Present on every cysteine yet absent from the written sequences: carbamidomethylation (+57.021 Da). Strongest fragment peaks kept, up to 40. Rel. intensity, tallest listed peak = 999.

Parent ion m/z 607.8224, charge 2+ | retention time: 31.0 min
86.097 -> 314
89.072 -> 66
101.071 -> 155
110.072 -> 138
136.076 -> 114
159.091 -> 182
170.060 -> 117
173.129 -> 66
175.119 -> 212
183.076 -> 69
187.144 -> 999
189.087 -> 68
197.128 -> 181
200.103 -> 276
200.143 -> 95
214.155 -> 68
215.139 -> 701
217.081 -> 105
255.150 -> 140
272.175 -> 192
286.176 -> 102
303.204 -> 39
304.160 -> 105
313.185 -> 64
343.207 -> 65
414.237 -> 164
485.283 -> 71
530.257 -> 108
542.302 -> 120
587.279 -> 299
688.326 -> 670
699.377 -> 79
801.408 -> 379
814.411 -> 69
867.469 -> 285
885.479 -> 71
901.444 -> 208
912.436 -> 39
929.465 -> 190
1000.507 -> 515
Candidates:
* ITVSDDVAAPAR, very high, 99%
Modified residues: none
Backbone bonds with an ion: 8 of 11
Neutral mass: 1213.630 Da
Order not shown by the fragments: I1-T2, D6-V7, P10-A11
Peaks accounted for:
86.097: Imm-L/I
175.119: y1
187.144: a2
197.128: b2-H2O
215.139: b2
343.207: y3
485.283: y5
699.377: y7
801.408: b8
814.411: y8
901.444: y9
1000.507: y10
Looks chimeric with: TLAQITGPEER (2+, m/z 607.82): b3 286.176, y2 304.160, b4 414.237, y4 530.257, y5 587.279, y6 688.326, y8 929.465

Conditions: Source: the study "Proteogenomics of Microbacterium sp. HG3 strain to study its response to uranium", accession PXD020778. Sample source (organism): Microbacterium sp. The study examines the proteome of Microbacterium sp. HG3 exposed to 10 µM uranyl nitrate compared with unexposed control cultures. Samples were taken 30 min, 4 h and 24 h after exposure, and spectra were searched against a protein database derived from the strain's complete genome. Recorded for this sample: strain: HG3. Protein cleavage by trypsin. Run on Q Exactive HF.